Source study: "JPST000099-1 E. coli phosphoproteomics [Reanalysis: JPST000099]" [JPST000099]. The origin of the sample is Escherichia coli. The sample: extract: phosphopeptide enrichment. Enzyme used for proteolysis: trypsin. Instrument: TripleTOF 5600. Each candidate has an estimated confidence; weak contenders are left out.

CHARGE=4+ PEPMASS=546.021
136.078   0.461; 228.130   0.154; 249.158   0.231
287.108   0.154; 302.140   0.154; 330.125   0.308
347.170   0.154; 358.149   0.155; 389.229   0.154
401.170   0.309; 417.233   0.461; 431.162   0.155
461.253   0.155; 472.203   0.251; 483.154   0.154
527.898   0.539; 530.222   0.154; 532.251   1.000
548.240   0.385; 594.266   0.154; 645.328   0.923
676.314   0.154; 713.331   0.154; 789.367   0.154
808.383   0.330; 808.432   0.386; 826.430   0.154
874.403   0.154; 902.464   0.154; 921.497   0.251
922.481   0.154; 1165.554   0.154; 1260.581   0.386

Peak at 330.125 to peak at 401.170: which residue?
The gap is 71.045, which matches alanine (A), residue mass 71.037.

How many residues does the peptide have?
The peptide has 19 residues.

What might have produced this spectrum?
{"DDVAFQIINDELYLDGNAR": "99%"}

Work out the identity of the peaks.
532.251 [y5] | 645.328 [y6] | 808.383 [y7] | 921.497 [y8] | 461.253 [y8^2+] | 1165.554 [y10] | 330.125 [b3] | 401.170 [b4] | 548.240 [b5] | 789.367 [b7] | 902.464 [b8] | 1260.581 [b11] | 530.222 [b5-H2O] | 302.140 [a3] | 347.170 [internal AFQ] | 472.203 [internal INDE] | 136.078 [Y immonium]